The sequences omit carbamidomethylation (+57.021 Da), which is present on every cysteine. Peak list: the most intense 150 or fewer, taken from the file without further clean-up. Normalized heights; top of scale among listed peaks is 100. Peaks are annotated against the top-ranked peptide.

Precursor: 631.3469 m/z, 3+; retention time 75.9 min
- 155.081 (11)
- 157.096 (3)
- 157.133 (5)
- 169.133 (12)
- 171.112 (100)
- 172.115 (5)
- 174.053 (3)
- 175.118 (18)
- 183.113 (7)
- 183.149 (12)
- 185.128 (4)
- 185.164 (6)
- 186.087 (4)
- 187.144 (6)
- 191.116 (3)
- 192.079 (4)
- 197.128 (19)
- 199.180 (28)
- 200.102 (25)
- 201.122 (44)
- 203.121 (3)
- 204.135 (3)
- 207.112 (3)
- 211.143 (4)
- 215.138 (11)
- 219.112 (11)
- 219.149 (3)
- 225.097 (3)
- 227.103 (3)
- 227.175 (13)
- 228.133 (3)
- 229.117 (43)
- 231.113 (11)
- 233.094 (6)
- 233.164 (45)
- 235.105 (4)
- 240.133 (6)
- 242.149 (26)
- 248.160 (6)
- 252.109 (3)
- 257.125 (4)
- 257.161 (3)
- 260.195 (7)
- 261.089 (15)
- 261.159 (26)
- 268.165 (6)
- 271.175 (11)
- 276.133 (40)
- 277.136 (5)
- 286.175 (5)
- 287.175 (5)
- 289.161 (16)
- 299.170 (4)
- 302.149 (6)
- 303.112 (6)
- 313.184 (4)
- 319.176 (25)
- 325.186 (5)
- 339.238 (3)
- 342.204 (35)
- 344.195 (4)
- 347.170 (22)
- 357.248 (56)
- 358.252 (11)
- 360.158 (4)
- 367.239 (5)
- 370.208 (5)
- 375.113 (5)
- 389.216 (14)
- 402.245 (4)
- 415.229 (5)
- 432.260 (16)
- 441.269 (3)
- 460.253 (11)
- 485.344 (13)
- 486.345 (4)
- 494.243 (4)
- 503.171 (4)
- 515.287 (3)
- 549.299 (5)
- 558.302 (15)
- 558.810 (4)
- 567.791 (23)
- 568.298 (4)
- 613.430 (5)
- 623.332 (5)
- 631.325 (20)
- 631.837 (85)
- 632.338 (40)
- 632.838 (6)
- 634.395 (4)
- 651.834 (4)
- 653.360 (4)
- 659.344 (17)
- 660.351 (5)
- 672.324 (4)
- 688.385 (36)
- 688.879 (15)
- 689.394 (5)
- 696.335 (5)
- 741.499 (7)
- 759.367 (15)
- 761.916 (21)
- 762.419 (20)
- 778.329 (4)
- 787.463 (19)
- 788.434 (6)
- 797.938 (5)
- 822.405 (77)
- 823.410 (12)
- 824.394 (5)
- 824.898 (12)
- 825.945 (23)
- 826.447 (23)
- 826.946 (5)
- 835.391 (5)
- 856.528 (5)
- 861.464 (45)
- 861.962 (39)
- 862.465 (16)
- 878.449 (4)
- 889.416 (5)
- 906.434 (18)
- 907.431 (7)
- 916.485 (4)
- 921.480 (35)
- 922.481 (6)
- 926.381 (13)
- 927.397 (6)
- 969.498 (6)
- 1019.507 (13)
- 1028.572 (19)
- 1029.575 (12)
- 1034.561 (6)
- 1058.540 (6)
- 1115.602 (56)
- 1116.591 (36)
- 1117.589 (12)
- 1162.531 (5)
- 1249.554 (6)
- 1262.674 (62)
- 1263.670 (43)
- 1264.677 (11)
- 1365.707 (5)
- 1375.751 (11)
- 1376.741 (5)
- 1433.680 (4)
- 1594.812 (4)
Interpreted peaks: y2+ (260.195), y3+ (357.248), y4+ (485.344), y5+ (613.430), y6+ (741.499), y7+ (856.528), y9+ (1028.572), y10+ (1115.602), y10++ (558.302), y11+ (1262.674), y12+ (1375.751), y12++ (688.385), y13++ (761.916), y15++ (825.945), y16++ (861.464), b2+ (171.112), b3+ (242.149), b4+ (299.170), b5+ (370.208), b10+ (921.480), y3-H2O+ (339.238), y10-H2O++ (549.299), y11-NH3++ (623.332), y14-H2O++ (788.434), a4+ (271.175), internal AGA (200.102), internal GAF (276.133), internal IAGA (313.184), internal AGAF (347.170), internal SGDD (375.113), internal GAFL (389.216), b2+ iso1 (172.115), internal GAF iso1 (277.136), y3+ iso1 (358.252), y4+ iso1 (486.345), y10++ iso1 (558.810), y13++ iso1 (762.419), y15++ iso1 (826.447), y15++ iso2 (826.946), y16++ iso1 (861.962), y16++ iso2 (862.465), b10+ iso1 (922.481), y9+ iso1 (1029.575), y11+ iso1 (1263.670), y11+ iso2 (1264.677)
Match: GIAGAFLFSGDDQKKPIK
Assignment confidence: 99%
Chemical formula: C87H138N22O25; Calculated mass: 1891.0203 Da; Precursor error: -0.8 ppm; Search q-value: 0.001; Measured neutral mass: 1891.019 Da; Residues whose order the peaks leave open: G1-I2, I17-K18

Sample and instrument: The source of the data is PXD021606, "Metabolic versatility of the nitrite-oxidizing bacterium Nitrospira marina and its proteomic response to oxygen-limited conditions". Sample origin: Nitrospira marina Nb-295. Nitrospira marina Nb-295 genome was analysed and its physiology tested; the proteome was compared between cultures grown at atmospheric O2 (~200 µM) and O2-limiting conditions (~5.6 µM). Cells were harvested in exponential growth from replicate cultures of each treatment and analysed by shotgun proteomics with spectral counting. Sample conditions: strain: Nb-295; material: cells. Protease for the digest: trypsin. Acquisition was done on Q Exactive.